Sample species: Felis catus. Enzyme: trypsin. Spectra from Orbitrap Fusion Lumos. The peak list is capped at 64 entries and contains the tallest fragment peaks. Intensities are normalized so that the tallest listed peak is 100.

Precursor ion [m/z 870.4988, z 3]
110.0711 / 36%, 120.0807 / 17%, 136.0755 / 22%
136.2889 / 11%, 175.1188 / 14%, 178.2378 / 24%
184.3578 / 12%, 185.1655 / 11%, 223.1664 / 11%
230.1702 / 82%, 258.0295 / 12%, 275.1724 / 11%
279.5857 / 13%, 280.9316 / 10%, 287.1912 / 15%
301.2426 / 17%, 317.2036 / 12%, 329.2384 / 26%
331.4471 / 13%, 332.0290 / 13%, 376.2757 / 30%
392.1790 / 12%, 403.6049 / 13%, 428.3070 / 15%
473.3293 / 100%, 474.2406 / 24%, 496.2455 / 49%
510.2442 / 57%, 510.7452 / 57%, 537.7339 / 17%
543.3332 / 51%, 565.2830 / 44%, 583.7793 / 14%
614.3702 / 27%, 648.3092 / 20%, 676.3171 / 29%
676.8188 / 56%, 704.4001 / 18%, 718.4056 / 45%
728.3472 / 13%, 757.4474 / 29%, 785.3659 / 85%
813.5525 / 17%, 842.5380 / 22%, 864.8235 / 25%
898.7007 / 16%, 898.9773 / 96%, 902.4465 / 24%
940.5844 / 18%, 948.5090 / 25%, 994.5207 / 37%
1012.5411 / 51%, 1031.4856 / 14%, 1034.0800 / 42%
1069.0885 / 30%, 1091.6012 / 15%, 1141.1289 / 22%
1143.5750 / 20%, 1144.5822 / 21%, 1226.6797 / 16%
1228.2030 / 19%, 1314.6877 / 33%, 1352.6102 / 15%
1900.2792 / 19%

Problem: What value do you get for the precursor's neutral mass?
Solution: Using (m/z − 1.00728) × 3, the mass is 2608.475 Da.

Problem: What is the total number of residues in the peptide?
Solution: Its length is 19 residues.

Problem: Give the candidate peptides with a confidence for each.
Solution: {"(tmt)-VVN(deam)NSPRPQNVVFDVQIPK(tmt)": 0.98}

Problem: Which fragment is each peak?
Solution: 473.33 y_2, 898.98 b_14^2, 230.17 cleaved tag, 1012.54 b_16^2, 543.33 b_3, 1034.08 y_16^2, 376.28 y_1, 1069.09 b_17^2, 329.24 b_1, 948.51 b_15^2, 864.82 precursor-NH3^3, 1141.13 y_18^2, 120.08 imm F, 301.24 a_1, 1091.60 y_17^2, 428.31 b_2

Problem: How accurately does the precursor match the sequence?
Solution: Compared with the calculated m/z (870.4987), the error amounts to +0.1 ppm.

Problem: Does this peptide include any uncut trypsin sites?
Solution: There are none.